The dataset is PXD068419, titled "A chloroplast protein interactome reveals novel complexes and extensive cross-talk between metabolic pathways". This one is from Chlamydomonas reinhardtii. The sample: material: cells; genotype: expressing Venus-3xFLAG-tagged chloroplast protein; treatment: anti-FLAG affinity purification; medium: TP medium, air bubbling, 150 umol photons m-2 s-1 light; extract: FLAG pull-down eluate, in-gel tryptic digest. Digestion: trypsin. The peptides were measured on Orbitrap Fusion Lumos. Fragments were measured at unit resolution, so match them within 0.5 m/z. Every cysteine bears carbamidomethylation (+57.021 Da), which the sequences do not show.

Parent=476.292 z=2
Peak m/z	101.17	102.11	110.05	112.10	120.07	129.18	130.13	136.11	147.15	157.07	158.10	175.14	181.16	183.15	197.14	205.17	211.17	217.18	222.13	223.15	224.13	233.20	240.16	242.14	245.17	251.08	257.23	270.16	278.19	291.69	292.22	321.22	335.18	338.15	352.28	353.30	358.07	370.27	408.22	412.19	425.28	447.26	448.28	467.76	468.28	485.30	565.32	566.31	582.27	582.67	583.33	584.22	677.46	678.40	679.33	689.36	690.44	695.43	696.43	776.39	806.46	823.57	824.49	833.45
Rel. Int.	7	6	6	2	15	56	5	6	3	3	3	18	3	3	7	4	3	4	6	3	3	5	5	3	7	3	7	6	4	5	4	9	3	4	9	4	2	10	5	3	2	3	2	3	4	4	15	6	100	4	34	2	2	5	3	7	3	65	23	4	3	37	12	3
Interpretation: KKLPFYR (99%)
Modifications: none | Monoisotopic mass: 950.5702 Da | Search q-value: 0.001 | Source protein: 30S ribosomal protein S16, chloroplastic (CHLRE_12g494450v5, A8JDN8) | Taxon: Chlamydomonas reinhardtii | Precursor neutral mass: 950.569 Da
Fragment assignments: 175.14 is y1; 338.15 is y2; 485.30 is y3; 582.27 is y4; 695.43 is y5; 823.57 is y6; 257.23 is b2; 370.27 is b3; 158.10 is y1-NH3; 321.22 is y2-NH3; 468.28 is y3-NH3; 565.32 is y4-NH3; 678.40 is y5-NH3; 806.46 is y6-NH3; 240.16 is b2-NH3; 352.28 is b3-H2O; 101.17 is a1; 120.07 is imm(F); 136.11 is imm(Y); 566.31 is y4-NH3 iso1; 679.33 is y5-NH3 iso1; 696.43 is y5 iso1; 824.49 is y6 iso1